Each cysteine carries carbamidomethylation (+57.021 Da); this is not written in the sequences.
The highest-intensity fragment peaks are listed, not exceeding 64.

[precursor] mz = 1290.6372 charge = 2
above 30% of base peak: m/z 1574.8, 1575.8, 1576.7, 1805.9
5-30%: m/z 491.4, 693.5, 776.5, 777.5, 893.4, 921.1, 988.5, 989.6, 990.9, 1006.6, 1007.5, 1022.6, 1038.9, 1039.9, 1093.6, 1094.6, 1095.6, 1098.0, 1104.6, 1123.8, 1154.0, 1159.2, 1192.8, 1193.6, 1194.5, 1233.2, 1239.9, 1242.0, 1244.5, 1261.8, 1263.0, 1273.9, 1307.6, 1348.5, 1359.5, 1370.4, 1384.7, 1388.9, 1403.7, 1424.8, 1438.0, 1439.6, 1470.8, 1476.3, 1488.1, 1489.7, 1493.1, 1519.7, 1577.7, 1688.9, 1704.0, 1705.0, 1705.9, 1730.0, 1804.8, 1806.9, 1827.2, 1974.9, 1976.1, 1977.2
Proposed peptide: YEIVTGITEPEGVVAETVSDSADAK (0.99)
Mods: none
Monoisotopic mass: 2579.2490 Da
Bond coverage: 11 of 24
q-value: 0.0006
Protein match: Uncharacterized protein (KP509_23G058600, A0A8T2S2X2)
Position in protein: 104-128
Taxon: Ceratopteris richardii
Neutral mass: 2579.260 Da
Residues whose order the peaks leave open: Y1-V4, T5-I7, P10-E11, G12-V13, T17-V18, S19-D20, S21-K25
Marked peaks:
491.4  y5
693.5  y7
776.5  b7
893.4  y9
988.5  b9-H2O
989.6  b9-H2O isotope
1006.6  b9
1007.5  b9 isotope
1022.6  y10
1038.9  y21++
1093.6  y11
1094.6  y11 isotope
1192.8  y12
1193.6  y12 isotope
1261.8  a12
1273.9  y13-H2O
1348.5  y14
1388.9  b13
1488.1  b14
1574.8  y16
1575.8  y16 isotope
1704.0  y17
1705.0  y17 isotope
1804.8  y18

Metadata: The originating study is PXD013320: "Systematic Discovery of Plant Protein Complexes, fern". The biological material was derived from Ceratopteris richardii. Native protein complexes of fern (Ceratopteris richardii) frond extract were separated by size exclusion chromatography to profile co-fractionating proteins. Runs are consecutive fractions of a single separation, with no treatment comparison. Recorded for this sample: run type: fraction series; material: frond extract; extract: native extract, size exclusion chromatography. Protein cleavage by trypsin. Spectrometer: Orbitrap Fusion. Expect fragment mass errors of up to 0.5 m/z.